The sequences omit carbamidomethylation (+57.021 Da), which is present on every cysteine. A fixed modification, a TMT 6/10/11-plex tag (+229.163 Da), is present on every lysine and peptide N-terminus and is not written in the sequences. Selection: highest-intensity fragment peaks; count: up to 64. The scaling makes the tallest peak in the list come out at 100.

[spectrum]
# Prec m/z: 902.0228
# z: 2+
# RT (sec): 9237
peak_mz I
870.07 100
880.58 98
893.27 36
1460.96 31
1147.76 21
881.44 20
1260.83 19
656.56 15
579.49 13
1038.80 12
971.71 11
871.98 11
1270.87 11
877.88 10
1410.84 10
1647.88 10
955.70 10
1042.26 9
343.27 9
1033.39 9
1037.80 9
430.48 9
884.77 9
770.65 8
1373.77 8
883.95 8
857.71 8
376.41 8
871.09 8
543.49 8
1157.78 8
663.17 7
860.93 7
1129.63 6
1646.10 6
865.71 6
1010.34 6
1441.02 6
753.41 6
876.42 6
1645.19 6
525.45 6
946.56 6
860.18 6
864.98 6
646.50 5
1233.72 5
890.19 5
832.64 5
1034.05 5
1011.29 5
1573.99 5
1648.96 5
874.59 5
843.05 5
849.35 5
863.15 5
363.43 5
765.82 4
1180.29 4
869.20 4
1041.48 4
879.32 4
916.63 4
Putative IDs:
* LSLLNSNWIAVTSR | 99%
Modified residues: only the fixed ones
Molecular formula: C78[13C]4H136N21[15N]O23
Calculated monoisotopic mass: 1802.0253 Da
Backbone bonds with an ion: 10 of 13
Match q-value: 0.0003
From protein: Dystrophin (Dmd, P11531)
Position in protein: 1655-1668
Precursor neutral mass: 1802.031 Da
Ions assigned: 893.27 prec-H2O++, 1460.96 y13, 1147.76 y10, 1260.83 y11, 656.56 b4, 971.71 b7, 1270.87 b9, 343.27 b1, 430.48 b2, 770.65 b5, 1373.77 y12, 857.71 b6, 543.49 b3, 1157.78 b8, 1129.63 y10-H2O, 1441.02 b11, 525.45 b3-H2O, 946.56 y8, 646.50 y6, 832.64 y7, 363.43 y3

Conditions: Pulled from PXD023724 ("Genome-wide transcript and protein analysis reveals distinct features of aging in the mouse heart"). Sample from Mus musculus. Cross-sectional aging study of hearts from genetically diverse Diversity Outbred mice at 6, 12 and 18 months of age, combining transcriptome and TMT proteome data to find age-related changes and genetic loci modulating them. Ten mice of mixed age and sex were labelled per TMT 10-plex batch, and each batch was fractionated. Sample details: strain: Diversity Outbred; material: heart; mixed in run: 10 mice of ages 6, 12 and 18 months, both sexes. Digested with trypsin. Precursors were fragmented using CID; instrument: Orbitrap Fusion. Expect fragment mass errors of up to 0.5 m/z.